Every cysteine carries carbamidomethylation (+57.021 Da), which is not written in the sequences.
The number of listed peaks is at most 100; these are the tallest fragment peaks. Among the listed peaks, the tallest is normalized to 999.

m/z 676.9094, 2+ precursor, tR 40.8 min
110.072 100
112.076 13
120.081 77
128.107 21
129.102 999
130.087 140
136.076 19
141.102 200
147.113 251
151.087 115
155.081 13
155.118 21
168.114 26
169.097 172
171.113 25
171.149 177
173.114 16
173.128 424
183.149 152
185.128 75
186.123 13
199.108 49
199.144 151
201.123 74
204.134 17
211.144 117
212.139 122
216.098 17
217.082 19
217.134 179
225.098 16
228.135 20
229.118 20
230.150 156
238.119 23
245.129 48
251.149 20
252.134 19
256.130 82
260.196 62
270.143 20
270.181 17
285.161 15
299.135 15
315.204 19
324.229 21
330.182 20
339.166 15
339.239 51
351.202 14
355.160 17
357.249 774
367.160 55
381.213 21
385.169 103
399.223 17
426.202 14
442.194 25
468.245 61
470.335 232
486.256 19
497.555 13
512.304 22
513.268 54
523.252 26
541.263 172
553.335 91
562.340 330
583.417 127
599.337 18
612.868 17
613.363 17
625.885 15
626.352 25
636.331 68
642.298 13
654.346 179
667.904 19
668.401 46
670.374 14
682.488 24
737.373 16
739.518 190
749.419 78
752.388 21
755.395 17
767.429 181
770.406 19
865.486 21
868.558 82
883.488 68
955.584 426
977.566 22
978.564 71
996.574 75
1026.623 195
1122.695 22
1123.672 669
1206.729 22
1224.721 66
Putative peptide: KTPASQ(+0.98)GVILPIK 99%
Mods: deamidation on Q6; Theoretical neutral mass: 1351.8075 Da; Precursor mass error: -2.4 ppm; Matched intensity: 71%; Protein match: Cerberus (CER1, O95813); Precursor neutral mass: 1351.804 Da; Order not shown by the fragments: none
Ion assignments:
y1-H2O+	129.102
y1-NH3+	130.087
int. PA-CO	141.102
y1+	147.113
int. PA	169.097
int. TP-CO	171.113
int. LP-CO	183.149
int. TP	199.108
int. LP	211.144
b2-H2O+	212.139
int. SQ(+0.98)	217.082
b2+	230.150
int. PAS-H2O	238.119
int. TPA-H2O	252.134
int. PAS	256.130
y2+	260.196
int. TPA	270.143
int. GVI	270.181
int. ILP	324.229
y3-H2O+	339.239
y3+	357.249
b4-NH3+	381.213
int. PASQ(+0.98)	385.169
int. Q(+0.98)GVI	399.223
int. PASQ(+0.98)G	442.194
b5-NH3+	468.245
y4+	470.335
int. PASQ(+0.98)GV	541.263
y11-H2O++	553.335
y11++	562.340
y5+	583.417
y12++	612.868
precursor-H2O++	667.904
precursor-NH3++	668.401
y6+	682.488
y7+	739.518
b8-H2O+	752.388
b8+	770.406
b9-H2O+	865.486
y8+	868.558
b9+	883.488
y9+	955.584
b10-H2O+	978.564
b10+	996.574
y10+	1026.623
y11+	1123.672
y12+	1224.721

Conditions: The specimen is from Homo sapiens. Protease for the digest: trypsin. Fragmentation = HCD.